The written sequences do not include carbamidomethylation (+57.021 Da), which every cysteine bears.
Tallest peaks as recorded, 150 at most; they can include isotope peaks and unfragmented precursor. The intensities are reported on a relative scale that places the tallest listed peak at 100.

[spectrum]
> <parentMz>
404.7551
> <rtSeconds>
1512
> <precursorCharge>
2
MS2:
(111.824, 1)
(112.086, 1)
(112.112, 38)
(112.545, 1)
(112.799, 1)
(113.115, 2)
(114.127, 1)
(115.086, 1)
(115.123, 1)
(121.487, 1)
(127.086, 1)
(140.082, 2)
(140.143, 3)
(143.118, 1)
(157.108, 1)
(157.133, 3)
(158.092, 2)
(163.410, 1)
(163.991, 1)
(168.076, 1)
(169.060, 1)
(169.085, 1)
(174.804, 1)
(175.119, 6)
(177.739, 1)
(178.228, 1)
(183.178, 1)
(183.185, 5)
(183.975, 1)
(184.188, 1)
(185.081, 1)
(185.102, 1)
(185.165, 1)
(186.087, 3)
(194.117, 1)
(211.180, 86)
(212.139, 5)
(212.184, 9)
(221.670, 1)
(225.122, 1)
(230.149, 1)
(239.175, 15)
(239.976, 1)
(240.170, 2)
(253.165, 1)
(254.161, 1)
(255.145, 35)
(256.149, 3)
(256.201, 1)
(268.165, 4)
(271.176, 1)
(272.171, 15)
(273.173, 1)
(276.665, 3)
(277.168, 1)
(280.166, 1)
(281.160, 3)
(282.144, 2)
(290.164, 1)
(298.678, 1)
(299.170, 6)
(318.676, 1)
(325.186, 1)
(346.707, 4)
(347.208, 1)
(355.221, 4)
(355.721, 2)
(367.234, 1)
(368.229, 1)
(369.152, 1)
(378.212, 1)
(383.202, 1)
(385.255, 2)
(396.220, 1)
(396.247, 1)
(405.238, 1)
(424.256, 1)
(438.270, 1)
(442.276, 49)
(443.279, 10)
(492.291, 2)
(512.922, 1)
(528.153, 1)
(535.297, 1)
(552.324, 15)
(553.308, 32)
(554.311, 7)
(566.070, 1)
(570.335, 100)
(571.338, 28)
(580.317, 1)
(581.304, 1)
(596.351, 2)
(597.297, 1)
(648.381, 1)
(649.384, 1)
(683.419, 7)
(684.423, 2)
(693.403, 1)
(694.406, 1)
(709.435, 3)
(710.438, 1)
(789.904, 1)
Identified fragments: y1 175.119; y2 272.171; y3 385.255; y4 442.276; y5 570.335; y6 683.419; b2 239.175; b3 367.234; b4 424.256; y1-H2O 157.108; y1-NH3 158.092; y2-H2O 254.161; y2-NH3 255.145; y3-NH3 368.229; y5-NH3 553.308; a2 211.180; int QG 186.087; int GLP 268.165; int LQG 299.170; imm R-NH3 112.086; a2 M+1 212.184; y2-NH3 M+1 256.149; y2 M+1 273.173; y4 M+1 443.279; y5-NH3 M+1 554.311; y5 M+1 571.338; y6 M+1 684.423
Likeliest peptide: [+26.0157]-VLQGLPR
Chance of being right: 0.80
Measured neutral mass: 807.496 Da

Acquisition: The origin of the sample is Homo sapiens. The sample: material: ErbB2 immunoprecipitate, gel band. Digestion of the proteins employed trypsin. Instrument = Orbitrap Fusion; fragmentation = HCD.